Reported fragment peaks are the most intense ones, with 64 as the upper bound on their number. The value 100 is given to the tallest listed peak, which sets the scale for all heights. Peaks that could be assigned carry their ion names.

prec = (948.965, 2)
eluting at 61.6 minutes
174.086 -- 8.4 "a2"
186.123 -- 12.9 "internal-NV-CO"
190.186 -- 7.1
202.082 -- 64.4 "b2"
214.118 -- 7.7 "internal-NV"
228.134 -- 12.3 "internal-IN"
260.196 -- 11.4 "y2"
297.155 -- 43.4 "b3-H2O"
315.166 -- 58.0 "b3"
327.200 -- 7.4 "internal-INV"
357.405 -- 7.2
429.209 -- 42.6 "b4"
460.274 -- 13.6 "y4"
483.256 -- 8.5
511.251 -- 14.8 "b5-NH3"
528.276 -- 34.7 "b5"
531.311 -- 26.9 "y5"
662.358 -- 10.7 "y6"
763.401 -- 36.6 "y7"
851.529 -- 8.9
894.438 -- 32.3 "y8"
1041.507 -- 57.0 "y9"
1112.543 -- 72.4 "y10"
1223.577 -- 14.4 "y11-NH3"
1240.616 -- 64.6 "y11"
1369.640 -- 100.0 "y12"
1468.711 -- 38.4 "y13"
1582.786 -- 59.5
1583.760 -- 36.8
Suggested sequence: NSINVEQAFMTMAAEIK (confidence 0.99)
Formula: C81H133N21O27S2; Calculated mass: 1895.9121 Da; Explained intensity: 86%; Backbone bonds with an ion: 13 of 16; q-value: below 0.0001; From protein: Ras-related protein Rab-1A (NEZAVI_LOCUS4836, A0A9P0EBG1); Position in protein: 154-170

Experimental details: Sampled organism(s): Nezara viridula. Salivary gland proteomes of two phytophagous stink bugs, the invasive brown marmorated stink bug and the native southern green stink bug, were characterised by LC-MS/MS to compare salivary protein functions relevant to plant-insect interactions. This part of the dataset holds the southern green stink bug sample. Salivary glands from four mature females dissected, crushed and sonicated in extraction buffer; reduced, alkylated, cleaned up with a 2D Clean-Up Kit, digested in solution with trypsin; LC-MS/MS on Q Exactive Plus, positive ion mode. Sample conditions: material: salivary glands; sex and stage: mature female; extract: soluble protein extract, trypsin digest. Peptides were produced with trypsin as the protease. Instrument used: Q Exactive Plus.